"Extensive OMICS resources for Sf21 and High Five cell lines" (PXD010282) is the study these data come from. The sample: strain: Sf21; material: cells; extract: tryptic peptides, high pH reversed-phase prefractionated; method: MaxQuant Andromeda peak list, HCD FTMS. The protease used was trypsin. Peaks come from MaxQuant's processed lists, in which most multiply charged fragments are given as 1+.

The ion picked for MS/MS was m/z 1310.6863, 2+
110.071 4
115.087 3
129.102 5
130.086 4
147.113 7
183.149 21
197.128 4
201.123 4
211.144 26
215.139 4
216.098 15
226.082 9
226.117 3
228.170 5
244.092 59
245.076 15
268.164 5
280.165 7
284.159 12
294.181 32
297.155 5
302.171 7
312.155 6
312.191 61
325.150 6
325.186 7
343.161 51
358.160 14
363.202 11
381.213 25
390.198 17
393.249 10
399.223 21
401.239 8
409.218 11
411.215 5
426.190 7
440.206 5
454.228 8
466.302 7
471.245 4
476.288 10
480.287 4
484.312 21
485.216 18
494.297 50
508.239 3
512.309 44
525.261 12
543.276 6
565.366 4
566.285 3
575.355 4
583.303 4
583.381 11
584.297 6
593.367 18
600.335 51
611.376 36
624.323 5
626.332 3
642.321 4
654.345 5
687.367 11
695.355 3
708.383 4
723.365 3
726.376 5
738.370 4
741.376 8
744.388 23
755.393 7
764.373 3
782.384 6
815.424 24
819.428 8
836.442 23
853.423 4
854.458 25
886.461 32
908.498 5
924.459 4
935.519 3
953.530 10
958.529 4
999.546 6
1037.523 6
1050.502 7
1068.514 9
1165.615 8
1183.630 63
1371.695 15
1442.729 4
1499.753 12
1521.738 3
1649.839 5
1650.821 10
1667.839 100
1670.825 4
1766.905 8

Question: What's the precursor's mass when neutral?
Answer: 2619.358 Da, which is the difference m/z − 1.00728 multiplied by 2.

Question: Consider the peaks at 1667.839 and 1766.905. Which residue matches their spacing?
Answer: Gap 99.066: valine (V), residue mass 99.068.

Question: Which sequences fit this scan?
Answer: NEVPLTSLVPAGAGMPSIAAGSPINEK
Estimated probability: 0.99

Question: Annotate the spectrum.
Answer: y18+ 1667.839; y12+ 1183.630; internal PLT 312.191; b2+ 244.092; y5+ 600.335; b3+ 343.161; internal PLTSL 512.309; internal PLTSLV 611.376; internal PLT-H2O 294.181; y9+ 886.461; internal PL 211.144; b8+ 854.458; y8+ 815.424; y7+ 744.388; b8-H2O+ 836.442; internal PLTS 399.223; internal PL-CO 183.149; internal PAGAGM 485.216; y3+ 390.198; y14+ 1371.695; a2+ 216.098; y16+ 1499.753; internal LTS-H2O 284.159; y6+ 687.367; y18-NH3+ 1650.821; b9+ 953.530; b2-H2O+ 226.082; y19+ 1766.905; y12-H2O+ 1165.615; internal TSLV 401.239; internal PINE 454.228; b7+ 741.376; internal LTS 302.171; internal PIN 325.186; y1+ 147.113; y10+ 999.546; b3-H2O+ 325.150; b6+ 654.345; internal PAGA 297.155; internal VPA 268.164; y7-H2O+ 726.376; y1-H2O+ 129.102; y18-H2O+ 1649.839; y1-NH3+ 130.086; internal LT 215.139; y15+ 1442.729; internal VP 197.128; y5-NH3+ 583.303; internal SL 201.123; b7-H2O+ 723.365; internal PAG 226.117; b9-H2O+ 935.519

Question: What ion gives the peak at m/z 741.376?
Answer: Ion b7+ is the peak at m/z 741.376: the first 7 residues (NEVPLTS), charge 1+.